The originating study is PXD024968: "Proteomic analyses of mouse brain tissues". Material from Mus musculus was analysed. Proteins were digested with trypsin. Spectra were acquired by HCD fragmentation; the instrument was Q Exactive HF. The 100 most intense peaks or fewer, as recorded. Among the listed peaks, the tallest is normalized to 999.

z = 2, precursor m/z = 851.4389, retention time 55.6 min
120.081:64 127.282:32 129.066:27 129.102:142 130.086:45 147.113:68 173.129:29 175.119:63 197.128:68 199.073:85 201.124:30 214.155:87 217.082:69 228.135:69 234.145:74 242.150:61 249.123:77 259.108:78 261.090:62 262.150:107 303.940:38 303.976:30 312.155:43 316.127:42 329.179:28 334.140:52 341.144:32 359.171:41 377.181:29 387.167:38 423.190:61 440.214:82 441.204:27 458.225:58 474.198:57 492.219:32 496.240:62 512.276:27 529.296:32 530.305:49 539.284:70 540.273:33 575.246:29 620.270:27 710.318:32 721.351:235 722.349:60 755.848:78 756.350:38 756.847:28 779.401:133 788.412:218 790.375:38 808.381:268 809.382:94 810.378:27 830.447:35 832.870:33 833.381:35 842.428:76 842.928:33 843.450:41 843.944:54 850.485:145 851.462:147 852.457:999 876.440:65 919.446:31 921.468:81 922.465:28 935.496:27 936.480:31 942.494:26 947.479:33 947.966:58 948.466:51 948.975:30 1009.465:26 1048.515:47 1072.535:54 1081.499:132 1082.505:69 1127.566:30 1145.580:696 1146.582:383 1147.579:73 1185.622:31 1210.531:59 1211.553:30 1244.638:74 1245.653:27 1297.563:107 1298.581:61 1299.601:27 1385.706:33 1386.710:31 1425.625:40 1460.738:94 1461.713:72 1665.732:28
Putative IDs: {"QLSEVPTAGSELIDSR": "secure"}
Calculated monoisotopic mass: 1700.8581 Da; Matched intensity: 30%; Backbone bonds with an ion: 10 of 15; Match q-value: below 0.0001; Measured neutral mass: 1700.863 Da; Residues whose order the peaks leave open: Q1-L2, G9-I13
Annotation:
175.12	y1+
214.16	a2+
242.15	b2+
262.15	y2+
312.16	b3-NH3+
329.18	b3+
359.17	y3-H2O+
377.18	y3+
440.21	b4-H2O+
441.20	b4-NH3+
458.23	b4+
539.28	b5-H2O+
540.27	b5-NH3+
842.43	prec-H2O++
842.93	prec-H2O++ isotope
876.44	y8+
947.48	y9+
1048.52	y10+
1127.57	y11-H2O+
1145.58	y11+
1146.58	y11+ isotope
1147.58	y11+ 2nd isotope
1244.64	y12+
1460.74	y14+
Apparently also in the isolation window: EFGASEC(+57.02)ISPQDFSK (2+, m/z 851.38): y1+ 147.11, y2+ 234.15, b3+ 334.14, y4+ 496.24, y6+ 721.35, y7+ 808.38, y8+ 921.47, y9+ 1081.50, y13+ 1425.63